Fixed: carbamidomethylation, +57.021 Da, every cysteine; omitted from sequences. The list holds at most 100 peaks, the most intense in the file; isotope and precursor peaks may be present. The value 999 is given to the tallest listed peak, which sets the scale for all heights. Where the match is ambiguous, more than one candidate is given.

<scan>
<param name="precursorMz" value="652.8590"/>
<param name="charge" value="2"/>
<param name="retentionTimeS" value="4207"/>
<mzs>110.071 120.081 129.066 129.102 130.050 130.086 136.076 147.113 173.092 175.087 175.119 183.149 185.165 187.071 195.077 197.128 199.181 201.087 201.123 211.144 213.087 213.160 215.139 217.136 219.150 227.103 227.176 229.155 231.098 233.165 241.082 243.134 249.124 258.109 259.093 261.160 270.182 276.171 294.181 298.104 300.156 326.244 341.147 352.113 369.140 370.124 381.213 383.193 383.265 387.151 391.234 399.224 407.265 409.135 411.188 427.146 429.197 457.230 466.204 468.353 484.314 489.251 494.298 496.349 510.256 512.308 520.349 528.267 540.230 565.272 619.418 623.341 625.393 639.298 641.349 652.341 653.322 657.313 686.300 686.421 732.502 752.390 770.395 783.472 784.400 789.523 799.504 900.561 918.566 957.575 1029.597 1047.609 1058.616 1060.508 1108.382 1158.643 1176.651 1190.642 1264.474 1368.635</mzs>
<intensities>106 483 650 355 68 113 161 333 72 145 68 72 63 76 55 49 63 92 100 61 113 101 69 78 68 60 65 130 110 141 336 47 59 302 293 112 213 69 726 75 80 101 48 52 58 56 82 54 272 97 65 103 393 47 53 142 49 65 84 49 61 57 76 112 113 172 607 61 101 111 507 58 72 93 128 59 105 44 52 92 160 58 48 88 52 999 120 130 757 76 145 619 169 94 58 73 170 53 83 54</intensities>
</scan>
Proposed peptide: GAEEEGLVLIFK
Estimated confidence: very high, 99%
Mods: none
Formula: C60H97N13O19
Theoretical neutral mass: 1303.7024 Da
Share of listed intensity explained: 68%
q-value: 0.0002
Neutral mass: 1303.703 Da
Order not shown by the fragments: G1-A2
Ions assigned: immonium F at 120.081 | b(2) at 129.066 | y(1)-18 at 129.102 | y(1)-17 at 130.086 | y(1) at 147.113 | internal-AE-28 at 173.092 | internal-LV-28 at 185.165 | internal-EG at 187.071 | internal-LI-28 at 199.181 | internal-AE at 201.087 | internal-LV at 213.160 | internal-LI at 227.176 | internal-EE-28 at 231.098 | internal-IF-28 at 233.165 | internal-EE-18 at 241.082 | b(3) at 258.109 | internal-EE at 259.093 | internal-IF at 261.160 | internal-GLV at 270.182 | y(2)-18 at 276.171 | y(2) at 294.181 | internal-EGL at 300.156 | internal-LVL at 326.244 | b(4)-18 at 369.140 | internal-GLVL at 383.265 | b(4) at 387.151 | internal-EGLV at 399.224 | y(3) at 407.265 | internal-EEGL at 429.197 | y(4) at 520.349 | y(5) at 619.418 | b(7) at 686.300 | y(6) at 732.502 | y(7) at 789.523 | y(8)-18 at 900.561 | y(8) at 918.566 | y(9)-18 at 1029.597 | y(9) at 1047.609 | y(10)-18 at 1158.643 | y(10) at 1176.651

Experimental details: Peptides were produced with trypsin as the protease. The experiment used Orbitrap Exploris 480 as its mass spectrometer.